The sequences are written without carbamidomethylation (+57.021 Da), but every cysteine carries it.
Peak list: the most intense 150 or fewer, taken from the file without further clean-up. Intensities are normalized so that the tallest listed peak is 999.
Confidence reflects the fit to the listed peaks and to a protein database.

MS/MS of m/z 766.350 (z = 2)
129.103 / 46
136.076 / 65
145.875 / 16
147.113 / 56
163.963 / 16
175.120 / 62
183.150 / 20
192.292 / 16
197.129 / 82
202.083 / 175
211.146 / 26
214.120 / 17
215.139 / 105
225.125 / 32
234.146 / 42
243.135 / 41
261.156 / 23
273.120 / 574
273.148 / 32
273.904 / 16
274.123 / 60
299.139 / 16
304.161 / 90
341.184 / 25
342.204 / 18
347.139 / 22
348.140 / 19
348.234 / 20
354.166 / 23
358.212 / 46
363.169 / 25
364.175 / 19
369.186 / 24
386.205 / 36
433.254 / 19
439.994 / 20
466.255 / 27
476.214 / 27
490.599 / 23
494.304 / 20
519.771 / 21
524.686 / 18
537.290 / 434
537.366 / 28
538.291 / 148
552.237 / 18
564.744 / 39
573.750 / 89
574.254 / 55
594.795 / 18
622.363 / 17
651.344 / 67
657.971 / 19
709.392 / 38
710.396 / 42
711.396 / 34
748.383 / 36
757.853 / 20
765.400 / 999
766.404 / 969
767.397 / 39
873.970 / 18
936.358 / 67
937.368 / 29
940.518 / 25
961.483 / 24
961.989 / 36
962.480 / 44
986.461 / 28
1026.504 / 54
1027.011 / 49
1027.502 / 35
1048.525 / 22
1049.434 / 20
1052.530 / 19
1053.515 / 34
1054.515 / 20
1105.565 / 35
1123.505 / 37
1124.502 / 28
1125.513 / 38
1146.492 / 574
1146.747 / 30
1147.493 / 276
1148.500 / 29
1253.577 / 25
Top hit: SNALPLTEDDGDER, probability 0.99
Mods: none; Formula: C61H98N18O28; Calculated mass: 1530.6798 Da; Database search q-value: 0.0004; Protein: GTPase-activating protein SAC7 (SAC7, P17121); Measured neutral mass: 1530.685 Da; Residues the ladder does not order: S1-N2, T7-D10, G11-D12
Interpreted peaks:
1146.492	y10
273.120	b3
1147.493	y10 M+1
202.083	b2
215.139	int LT
304.161	y2
573.750	y10++
197.129	int LT-H2O
936.358	y8
175.120	y1
274.123	b3 M+1
574.254	y10++ M+1
358.212	a4
564.744	y10-H2O++
386.205	b4
1148.500	y10 M+2
937.368	y8 M+1
476.214	y4
211.146	int LP
1049.434	y9
183.150	int LP-CO

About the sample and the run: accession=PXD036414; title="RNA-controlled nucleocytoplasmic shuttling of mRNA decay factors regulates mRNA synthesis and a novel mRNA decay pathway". The sample was taken from Saccharomyces cerevisiae. Experimental condition: treatment: anti-FLAG pull-down (bait Xrn1-FLAG); extract: SDS-PAGE in-gel tryptic digest. Protein digestion was performed with trypsin. Acquired on Q Exactive with HCD.